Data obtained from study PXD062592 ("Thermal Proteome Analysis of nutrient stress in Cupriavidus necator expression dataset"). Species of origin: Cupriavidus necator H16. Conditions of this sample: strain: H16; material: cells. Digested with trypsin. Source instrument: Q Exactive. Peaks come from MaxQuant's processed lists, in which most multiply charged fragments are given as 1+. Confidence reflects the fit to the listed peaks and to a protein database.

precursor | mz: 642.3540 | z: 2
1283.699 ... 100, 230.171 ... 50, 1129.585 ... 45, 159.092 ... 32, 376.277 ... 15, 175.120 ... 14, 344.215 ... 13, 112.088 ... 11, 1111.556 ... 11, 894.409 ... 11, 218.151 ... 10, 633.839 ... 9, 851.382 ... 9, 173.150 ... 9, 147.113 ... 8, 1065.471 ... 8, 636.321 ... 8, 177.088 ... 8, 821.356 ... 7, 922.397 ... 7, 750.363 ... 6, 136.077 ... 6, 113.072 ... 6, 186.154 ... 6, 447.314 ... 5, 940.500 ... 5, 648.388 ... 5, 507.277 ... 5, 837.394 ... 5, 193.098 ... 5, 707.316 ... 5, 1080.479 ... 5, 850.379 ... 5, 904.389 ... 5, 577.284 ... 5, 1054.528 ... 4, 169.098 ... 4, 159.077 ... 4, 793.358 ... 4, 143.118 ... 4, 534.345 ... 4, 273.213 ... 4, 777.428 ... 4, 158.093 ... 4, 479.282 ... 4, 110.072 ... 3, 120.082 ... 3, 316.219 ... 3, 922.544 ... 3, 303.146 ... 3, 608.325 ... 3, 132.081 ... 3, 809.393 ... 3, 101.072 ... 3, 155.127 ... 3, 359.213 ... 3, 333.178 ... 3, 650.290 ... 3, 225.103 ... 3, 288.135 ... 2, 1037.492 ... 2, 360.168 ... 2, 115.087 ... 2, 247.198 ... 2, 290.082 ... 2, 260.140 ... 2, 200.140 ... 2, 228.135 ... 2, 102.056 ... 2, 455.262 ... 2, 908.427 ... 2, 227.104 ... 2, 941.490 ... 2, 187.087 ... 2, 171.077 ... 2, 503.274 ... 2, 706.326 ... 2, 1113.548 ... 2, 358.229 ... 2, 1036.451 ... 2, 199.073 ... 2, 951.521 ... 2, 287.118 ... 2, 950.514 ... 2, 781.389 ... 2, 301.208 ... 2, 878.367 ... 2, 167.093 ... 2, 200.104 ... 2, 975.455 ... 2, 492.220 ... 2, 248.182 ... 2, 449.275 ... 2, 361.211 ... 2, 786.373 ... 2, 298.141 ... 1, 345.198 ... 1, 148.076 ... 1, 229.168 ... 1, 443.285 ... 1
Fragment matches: y1 +K(+229.16) (376.28) | y2 +A (447.31) | y3 +S (534.35) | y4 +N (648.39) | y5 +E (777.43) | y6 +Y (940.50) | b1 +(+229.16)-N (344.22) | b2 +Y (507.28) | b3 +E (636.32) | b4 +N (750.36) | b5 +S (837.39) | b6 +A (908.43) | a1 (316.22) | a2 (479.28) | a3 (608.33) | prec-17^2 (633.84) | prec (1283.70) | Imm-E (102.06) | Imm-Y (136.08) | whole tag (230.17)
Match: (+229.16)-NYENSAK(+229.16)
Confidence: almost certain, 99%
Formula: C50[13C]8H92N12[15N]2O18; Observed mass: 1282.693 Da; Residues the ladder does not order: none